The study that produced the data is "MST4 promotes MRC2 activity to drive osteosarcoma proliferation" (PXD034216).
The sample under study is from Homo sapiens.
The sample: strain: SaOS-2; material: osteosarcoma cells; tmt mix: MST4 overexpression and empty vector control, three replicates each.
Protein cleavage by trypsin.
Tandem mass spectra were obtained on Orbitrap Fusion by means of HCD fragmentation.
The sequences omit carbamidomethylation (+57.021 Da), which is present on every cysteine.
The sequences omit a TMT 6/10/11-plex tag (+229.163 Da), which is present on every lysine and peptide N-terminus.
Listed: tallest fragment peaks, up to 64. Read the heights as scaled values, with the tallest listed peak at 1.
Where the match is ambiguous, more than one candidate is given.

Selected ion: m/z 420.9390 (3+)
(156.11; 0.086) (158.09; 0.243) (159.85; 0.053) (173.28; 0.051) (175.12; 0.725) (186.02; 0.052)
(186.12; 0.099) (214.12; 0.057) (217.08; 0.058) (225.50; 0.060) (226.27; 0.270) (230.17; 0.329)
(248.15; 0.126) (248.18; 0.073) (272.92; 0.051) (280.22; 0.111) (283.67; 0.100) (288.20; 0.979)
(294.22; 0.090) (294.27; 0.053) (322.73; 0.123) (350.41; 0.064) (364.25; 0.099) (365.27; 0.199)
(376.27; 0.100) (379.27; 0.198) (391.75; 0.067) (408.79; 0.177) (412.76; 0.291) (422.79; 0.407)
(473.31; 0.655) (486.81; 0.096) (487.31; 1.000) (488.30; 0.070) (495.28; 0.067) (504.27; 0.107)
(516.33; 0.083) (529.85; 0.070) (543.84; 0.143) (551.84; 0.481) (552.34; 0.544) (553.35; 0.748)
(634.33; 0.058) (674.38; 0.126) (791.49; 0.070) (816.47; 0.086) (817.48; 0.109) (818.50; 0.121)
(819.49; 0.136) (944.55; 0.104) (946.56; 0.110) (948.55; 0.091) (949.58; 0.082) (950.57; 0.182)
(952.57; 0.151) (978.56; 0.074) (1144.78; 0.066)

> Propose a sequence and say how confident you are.
KGLSELR (confidence 0.98)

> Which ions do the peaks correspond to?
- b5++, 487.31
- y2+, 288.20
- y1+, 175.12
- b4++, 422.79
- whole tag, 230.17
- y1-NH3+, 158.09
- b3++, 379.27
- b6++, 543.84
- y6+, 674.38
- b2++, 322.73
- y4+, 504.27
- b1++, 294.22

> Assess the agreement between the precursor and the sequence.
Expected m/z 420.9395; deviation -1.2 ppm.

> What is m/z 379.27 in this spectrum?
mz=379.27; ion=b3++; description=the first 3 residues (KGL), charge 2+

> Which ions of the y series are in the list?
y1, y2, y4 and y6.

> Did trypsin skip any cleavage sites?
1 found, after K1.